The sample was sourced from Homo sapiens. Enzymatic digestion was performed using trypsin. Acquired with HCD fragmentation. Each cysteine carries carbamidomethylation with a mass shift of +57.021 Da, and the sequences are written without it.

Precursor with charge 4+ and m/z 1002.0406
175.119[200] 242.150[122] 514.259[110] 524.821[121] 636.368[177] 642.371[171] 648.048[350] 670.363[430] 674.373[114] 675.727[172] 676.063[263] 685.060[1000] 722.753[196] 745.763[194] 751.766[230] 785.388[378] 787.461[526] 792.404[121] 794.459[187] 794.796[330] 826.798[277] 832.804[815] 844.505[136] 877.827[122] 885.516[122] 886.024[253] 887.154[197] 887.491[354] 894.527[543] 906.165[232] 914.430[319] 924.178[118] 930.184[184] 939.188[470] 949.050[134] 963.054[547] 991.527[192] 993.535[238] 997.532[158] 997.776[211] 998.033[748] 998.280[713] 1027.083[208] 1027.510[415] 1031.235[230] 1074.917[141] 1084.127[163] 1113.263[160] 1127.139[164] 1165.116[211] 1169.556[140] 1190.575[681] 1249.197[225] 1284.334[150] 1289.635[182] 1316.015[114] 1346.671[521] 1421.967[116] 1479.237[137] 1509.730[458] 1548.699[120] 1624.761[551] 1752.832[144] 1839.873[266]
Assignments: 685.060 is b19^3+, 832.804 is b23^3+, 998.033 is prec-NH3^4+ isotope, 998.280 is prec-NH3^4+ 2nd isotope, 1190.575 is y10, 1624.761 is y14, 963.054 is b18^2+, 894.527 is b17^2+, 787.461 is b15^2+, 1346.671 is y12, 939.188 is b26^3+, 1509.730 is y13, 670.363 is y6, 1027.510 is y9, 785.388 is y7, 887.491 is b24^3+ isotope, 794.796 is b22^3+ isotope, 914.430 is y8, 1839.873 is y16, 886.024 is b17-NH3^2+, 993.535 is b27^3+, 906.165 is b25^3+, 751.766 is b21^3+, 1031.235 is b28^3+, 997.776 is prec-NH3^4+, 1027.083 is b19^2+, 175.119 is y1, 887.154 is b24^3+, 722.753 is b20^3+, 794.459 is b22^3+, 1289.635 is y11, 642.371 is b18^3+, 1127.139 is b21^2+, 997.532 is prec-H2O^4+, 1752.832 is y15, 1479.237 is y26^2+, 885.516 is b17-H2O^2+, 242.150 is internal QI, 524.821 is b10^2+, 514.259 is y9^2+
Assignment: RQGGLGPIRIPLLSDLTHQISKDYGVYLEDSGHTLR
Probability correct: 0.90
Modified residues: none
Error: +2.5 ppm
Explained intensity: 77%
From protein: Peroxiredoxin-4 (PRDX4, Q13162)
Residues: 165-200
Organism: Homo sapiens
Observed mass: 4004.133 Da